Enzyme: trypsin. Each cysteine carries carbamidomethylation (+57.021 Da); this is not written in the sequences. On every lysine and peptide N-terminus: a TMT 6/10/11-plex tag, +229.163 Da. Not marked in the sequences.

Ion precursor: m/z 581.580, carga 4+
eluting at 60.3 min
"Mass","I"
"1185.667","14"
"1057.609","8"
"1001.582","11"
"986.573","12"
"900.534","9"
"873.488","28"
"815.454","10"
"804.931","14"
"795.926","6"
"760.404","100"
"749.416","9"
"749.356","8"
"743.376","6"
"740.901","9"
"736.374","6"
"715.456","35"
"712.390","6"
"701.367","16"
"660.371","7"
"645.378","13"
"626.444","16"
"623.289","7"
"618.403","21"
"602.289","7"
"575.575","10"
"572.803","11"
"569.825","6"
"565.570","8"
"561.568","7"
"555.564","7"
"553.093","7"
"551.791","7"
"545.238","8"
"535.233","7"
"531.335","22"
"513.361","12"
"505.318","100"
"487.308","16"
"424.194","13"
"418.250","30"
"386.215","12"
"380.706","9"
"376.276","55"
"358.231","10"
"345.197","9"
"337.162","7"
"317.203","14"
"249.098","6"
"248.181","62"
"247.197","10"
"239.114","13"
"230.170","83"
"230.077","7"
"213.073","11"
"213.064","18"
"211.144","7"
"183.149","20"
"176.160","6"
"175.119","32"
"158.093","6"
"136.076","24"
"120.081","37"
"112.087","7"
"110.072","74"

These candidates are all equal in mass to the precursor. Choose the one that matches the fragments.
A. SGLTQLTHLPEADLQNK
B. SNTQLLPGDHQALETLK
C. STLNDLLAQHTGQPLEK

Candidate C.

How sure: very high, 99%
Peak labels:
mz,ion
376.276,y1
505.318,y2
618.403,y3
715.456,y4
358.231,y4++
900.534,y6
1001.582,y7
569.825,y8++
317.203,b1
418.250,b2
531.335,b3
645.378,b4
760.404,b5
873.488,b6
986.573,b7
1057.609,b8
1185.667,b9
712.390,b11++
740.901,b12++
804.931,b13++
487.308,y2-H2O
660.371,y10-H2O++
743.376,b5-NH3
795.926,b13-H2O++
183.149,PL-CO internal
211.144,PL internal
230.077,ND internal
239.114,HT internal
337.162,AQH internal
424.194,QHTG internal
110.072,imm H
230.170,cleaved tag